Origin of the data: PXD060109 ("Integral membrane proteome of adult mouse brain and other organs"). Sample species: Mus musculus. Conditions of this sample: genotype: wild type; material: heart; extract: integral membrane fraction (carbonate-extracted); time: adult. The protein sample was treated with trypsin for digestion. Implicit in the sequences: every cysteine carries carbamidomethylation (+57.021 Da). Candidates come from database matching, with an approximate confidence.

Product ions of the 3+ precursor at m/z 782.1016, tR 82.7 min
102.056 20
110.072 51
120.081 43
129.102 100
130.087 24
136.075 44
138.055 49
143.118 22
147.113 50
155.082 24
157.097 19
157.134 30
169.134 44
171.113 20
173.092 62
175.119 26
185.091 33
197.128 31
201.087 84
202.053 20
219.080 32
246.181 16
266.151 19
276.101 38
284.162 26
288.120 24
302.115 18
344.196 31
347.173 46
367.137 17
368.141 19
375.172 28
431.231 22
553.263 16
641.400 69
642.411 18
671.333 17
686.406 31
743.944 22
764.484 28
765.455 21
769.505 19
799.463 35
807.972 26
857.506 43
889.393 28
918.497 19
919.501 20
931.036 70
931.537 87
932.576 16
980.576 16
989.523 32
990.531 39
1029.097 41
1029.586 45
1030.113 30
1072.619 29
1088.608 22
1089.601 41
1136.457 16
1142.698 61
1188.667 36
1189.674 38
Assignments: [(147.113, "y1"), (246.181, "y2"), (641.400, "y6"), (769.505, "y7"), (1142.698, "y10"), (743.944, "y13++"), (807.972, "y14++"), (857.506, "y15++"), (931.036, "y16++"), (980.576, "y17++"), (1029.097, "y18++"), (1072.619, "y19++"), (201.087, "b2"), (288.120, "b3"), (129.102, "y1-H2O"), (130.087, "y1-NH3"), (799.463, "y14-NH3++"), (173.092, "a2"), (266.151, "internal-SPV-H2O"), (284.162, "internal-SPV"), (344.196, "internal-PVF"), (431.231, "internal-SPVF"), (102.056, "Imm-E"), (120.081, "Imm-F"), (136.075, "Imm-Y"), (931.537, "y16++ isotope")]
Possible sequences: {"AESPVFVQTDKPIYKPGQIVK": "99%"}
Chemical formula: C109H174N26O31
Mass error: -0.4 ppm
Matched intensity: 50%
Bond coverage: 12 of 20
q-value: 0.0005